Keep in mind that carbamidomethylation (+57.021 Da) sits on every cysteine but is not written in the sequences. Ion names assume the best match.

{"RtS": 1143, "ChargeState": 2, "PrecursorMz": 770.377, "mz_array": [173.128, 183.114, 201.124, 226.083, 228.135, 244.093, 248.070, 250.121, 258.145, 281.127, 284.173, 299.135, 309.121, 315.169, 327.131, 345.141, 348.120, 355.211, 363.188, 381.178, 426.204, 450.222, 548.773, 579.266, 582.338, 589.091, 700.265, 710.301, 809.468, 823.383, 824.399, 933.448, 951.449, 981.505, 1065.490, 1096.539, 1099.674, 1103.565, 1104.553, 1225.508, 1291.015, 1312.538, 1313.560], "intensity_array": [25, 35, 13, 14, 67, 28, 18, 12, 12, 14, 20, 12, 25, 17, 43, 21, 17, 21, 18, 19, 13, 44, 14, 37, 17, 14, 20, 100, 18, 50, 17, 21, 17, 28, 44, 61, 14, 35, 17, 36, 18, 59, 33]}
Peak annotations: 1096.539 = y10, 327.131 = b3-H2O, 244.093 = b2, 981.505 = y9, 355.211 = y3, 345.141 = b3, 284.173 = y2, 809.468 = y7, 315.169 = internal NTV, 582.338 = y5, 548.773 = y10^2+, 226.083 = b2-H2O, 426.204 = b4-H2O
Likeliest peptide: ENTVDGDNINIAHK, very high
Elemental formula: C63H102N20O25 | Theoretical neutral mass: 1538.7325 Da | Bond coverage: 8 of 13 | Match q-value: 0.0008 | Measured neutral mass: 1538.739 Da | Order not fixed by the main ion series: E1-N2, G6-D7, N8-I9, N10-I11, H13-K14

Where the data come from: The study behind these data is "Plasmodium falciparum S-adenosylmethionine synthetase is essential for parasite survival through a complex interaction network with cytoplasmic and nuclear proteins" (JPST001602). Enzyme used for proteolysis: trypsin. Fragmentation by HCD.